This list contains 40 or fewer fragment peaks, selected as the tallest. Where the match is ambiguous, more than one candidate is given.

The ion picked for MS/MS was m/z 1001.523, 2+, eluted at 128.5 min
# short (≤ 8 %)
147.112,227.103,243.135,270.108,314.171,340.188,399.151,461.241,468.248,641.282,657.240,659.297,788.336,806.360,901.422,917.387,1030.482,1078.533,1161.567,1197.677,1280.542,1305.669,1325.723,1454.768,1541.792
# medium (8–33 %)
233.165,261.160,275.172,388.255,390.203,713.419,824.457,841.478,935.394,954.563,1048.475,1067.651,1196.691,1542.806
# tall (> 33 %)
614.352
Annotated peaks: 147.112 -> y1 +K, 275.172 -> y3 +GA, 388.255 -> y4 +I, 614.352 -> y6 +PE, 713.419 -> y7 +V, 841.478 -> y8 +Q, 954.563 -> y9 +L, 1067.651 -> y10 +L, 1196.691 -> y11 +E, 1325.723 -> y12 +E, 1454.768 -> y13 +E, 1541.792 -> y14 +S, 261.160 -> b2 +FL, 390.203 -> b3 +E, 461.241 -> b4 +A, 806.360 -> b7 +SEE, 935.394 -> b8 +E, 1048.475 -> b9 +L, 1161.567 -> b10 +L, 824.457 -> y8-NH3, 659.297 -> b6-H2O, 788.336 -> b7-H2O, 917.387 -> b8-H2O, 1030.482 -> b9-H2O, 233.165 -> a2, 227.103 -> int. PE, 243.135 -> int. LE, 314.171 -> int. LEA, 340.188 -> int. PEI, 468.248 -> int. PEIGA, 1542.806 -> y14 iso1
Likeliest peptide: FLEASEEELLQVPEIGAK - confident, 99%
Modifications: none; Chemical formula: C90H144N20O31; Explained intensity: 92%; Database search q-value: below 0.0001; Source protein: DNA ligase (ligA, Q6MRL9); Location: 558-575; Organism: Bdellovibrio bacteriovorus; Order taken from the database: F1-L2, P13-E14, G16-A17

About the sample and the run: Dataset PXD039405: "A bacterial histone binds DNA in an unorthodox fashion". Conditions of this sample: organism: Bdellovibrio bacteriovorus; material: cells; extract: whole cell extract; method: Q Exactive, HCD, 120 min gradient. The proteins were cleaved with trypsin. Fragmentation = HCD.